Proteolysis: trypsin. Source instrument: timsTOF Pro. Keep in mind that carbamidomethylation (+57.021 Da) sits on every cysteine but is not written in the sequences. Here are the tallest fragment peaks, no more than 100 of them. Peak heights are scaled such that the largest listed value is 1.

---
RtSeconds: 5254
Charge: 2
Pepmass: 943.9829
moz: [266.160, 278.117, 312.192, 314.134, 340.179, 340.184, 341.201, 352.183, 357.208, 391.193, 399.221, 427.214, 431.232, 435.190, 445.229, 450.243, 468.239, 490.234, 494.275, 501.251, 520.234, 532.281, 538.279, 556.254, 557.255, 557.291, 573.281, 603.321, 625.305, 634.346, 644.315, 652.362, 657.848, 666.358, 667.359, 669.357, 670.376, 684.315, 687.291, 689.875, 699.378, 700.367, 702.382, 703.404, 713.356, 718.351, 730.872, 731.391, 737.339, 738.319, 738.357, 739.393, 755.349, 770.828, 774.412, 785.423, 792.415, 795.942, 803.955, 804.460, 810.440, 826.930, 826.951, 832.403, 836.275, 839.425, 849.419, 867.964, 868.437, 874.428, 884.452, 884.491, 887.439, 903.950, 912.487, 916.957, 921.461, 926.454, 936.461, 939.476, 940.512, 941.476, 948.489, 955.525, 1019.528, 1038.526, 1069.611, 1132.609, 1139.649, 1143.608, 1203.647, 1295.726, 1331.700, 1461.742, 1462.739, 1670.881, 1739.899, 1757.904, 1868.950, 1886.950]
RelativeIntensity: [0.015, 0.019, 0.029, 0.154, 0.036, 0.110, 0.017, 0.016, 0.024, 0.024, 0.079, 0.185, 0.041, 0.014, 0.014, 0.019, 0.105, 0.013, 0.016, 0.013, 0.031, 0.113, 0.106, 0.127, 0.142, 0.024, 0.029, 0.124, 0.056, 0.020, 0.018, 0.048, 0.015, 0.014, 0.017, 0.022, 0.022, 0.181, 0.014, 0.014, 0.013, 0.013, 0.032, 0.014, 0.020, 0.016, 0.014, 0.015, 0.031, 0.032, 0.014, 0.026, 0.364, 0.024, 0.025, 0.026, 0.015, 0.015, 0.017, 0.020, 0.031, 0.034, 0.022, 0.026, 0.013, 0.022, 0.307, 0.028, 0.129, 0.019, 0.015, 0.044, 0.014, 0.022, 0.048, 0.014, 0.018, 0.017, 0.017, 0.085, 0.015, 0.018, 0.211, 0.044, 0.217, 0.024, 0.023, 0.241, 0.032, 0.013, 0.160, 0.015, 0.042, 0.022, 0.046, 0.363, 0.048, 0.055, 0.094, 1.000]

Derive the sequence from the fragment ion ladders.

The precursor sits at m/z 943.9829 with charge 2+, so the neutral mass is 1885.951 Da.

From a start of water plus a proton (19.018), the y ions read from the C-terminal end:
y? 431.232: +412.214 = an unresolved gap
y? 532.281: +101.049 = T
y? 603.321: +71.040 = A
y? 702.382: +99.061 = V
y? 849.419: +147.037 = M(+15.99)
y? 948.489: +99.070 = V
y? 1019.528: +71.039 = A
y? 1132.609: +113.081 = L/I
y? 1203.647: +71.038 = A
y? 1331.700: +128.053 = Q
y? 1670.881: +339.181 = an unresolved gap
y? 1757.904: +87.023 = S
Last y ion to MH+: 129.05 = perhaps E

b ions in order from the N-terminus, measured from a proton (1.007):
b? 314.134: +313.127 = an unresolved gap
b? 427.214: +113.080 = L/I
b? 556.254: +129.040 = E
b? 684.315: +128.061 = Q
b? 755.349: +71.034 = A
b? 868.437: +113.088 = L/I
b? 939.476: +71.039 = A
b? 1038.526: +99.050 = V

Joining the ladders at b 314.134 and y 1670.881: 97.05 = P

Sequence with mass gaps: [gap 129.05]SPLEQALAVM(ox)VAT[gap 412.214]. L is written for L/I.

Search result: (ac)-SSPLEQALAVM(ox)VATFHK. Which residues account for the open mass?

- (ac)-S: calculated 129.043, observed 129.05
- FHK: calculated 412.222, observed 412.214
Whole peptide: calculated 1885.961 Da, measured 1885.951.

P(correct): 99%
Labelled peaks:
y3 431.232
y4 532.281
y5 603.321
y6 702.382
y7 849.419
y8 948.489
y9 1019.528
y10 1132.609
y11 1203.647
y12 1331.700
y12^2 666.358
y13^2 730.872
y15 1670.881
y16 1757.904
b3 314.134
b4 427.214
b5 556.254
b6 684.315
b7 755.349
b8 868.437
b9 939.476
b10 1038.526
y2-H2O 266.160
y7-CH4SO 785.423
y7-NH3 832.403
y8-CH4SO 884.491
y9-CH4SO 955.525
y9-H2O^2 501.251
y11-CH4SO 1139.649
y12-NH3^2 657.848
y15-H2O^2 826.951
y16-H2O 1739.899
b7-H2O 737.339
b7-NH3 738.319
b9-H2O 921.461
a4 399.221
precursor 1886.950
internal-PLE 340.184
internal-PLEQ 468.239
internal-PLEQAL 652.362